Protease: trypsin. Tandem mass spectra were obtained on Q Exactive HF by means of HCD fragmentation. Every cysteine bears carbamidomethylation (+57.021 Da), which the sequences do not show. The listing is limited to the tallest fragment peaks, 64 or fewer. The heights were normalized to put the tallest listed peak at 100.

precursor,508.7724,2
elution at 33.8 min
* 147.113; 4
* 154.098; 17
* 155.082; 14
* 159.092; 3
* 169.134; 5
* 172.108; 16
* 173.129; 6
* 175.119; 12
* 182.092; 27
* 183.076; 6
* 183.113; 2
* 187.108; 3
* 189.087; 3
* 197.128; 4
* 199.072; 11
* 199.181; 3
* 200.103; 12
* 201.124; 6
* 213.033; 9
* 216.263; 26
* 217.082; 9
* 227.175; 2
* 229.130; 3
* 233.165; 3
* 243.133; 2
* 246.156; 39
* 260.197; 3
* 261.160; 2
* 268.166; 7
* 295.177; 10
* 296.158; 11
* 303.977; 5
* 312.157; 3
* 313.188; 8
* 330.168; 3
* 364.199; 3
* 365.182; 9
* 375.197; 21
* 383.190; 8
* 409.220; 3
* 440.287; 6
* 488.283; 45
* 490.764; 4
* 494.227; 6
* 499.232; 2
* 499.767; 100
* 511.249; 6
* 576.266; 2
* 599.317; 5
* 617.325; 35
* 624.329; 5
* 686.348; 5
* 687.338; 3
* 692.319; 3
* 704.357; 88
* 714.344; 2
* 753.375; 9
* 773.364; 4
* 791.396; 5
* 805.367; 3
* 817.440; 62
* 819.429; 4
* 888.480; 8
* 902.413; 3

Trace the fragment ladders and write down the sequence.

With a charge of 2+, the precursor at m/z 508.7724 amounts to 1015.530 Da as a neutral molecule.

In the y series, reading runs from the C-terminus and begins at water plus a proton (19.018):
y1 175.119: +156.101 = R
y2 246.156: +71.037 = A
y3 375.197: +129.041 = E
y4 488.283: +113.086 = L/I
y5 617.325: +129.042 = E
y6 704.357: +87.032 = S
y7 817.440: +113.083 = L/I
y8 888.480: +71.040 = A
Final y -> MH+: 128.06 = Q

From a start of one proton (1.007), the b ions read from the N-terminal end:
b2 200.103: +199.096 = a mass that would fit A + Q
b3 313.188: +113.085 = L/I

Answer: the peptide is QALSEIEAR, with calculated mass 1015.530 Da. The steps do not tell L from I, so the letters chosen there are not shown by the ladders.

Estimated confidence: 99%
Peak assignments: 172.108 a2, 173.129 internal-LS-CO, 175.119 y1, 182.092 b2-H2O, 183.076 b2-NH3, 183.113 internal-LS-H2O, 189.087 internal-SE-CO, 199.072 internal-SE-H2O, 200.103 b2, 201.124 internal-LS, 217.082 internal-SE, 229.130 y2-NH3, 243.133 internal-EI, 246.156 y2, 295.177 b3-H2O, 296.158 b3-NH3, 312.157 internal-LSE-H2O, 313.188 b3, 330.168 internal-LSE, 375.197 y3, 383.190 b4-NH3, 409.220 y7^2, 488.283 y4, 499.767 parent-H2O^2, 511.249 b5-H2O, 599.317 y5-H2O, 617.325 y5, 624.329 b6-H2O, 686.348 y6-H2O, 687.338 y6-NH3, 704.357 y6, 753.375 b7-H2O, 817.440 y7, 888.480 y8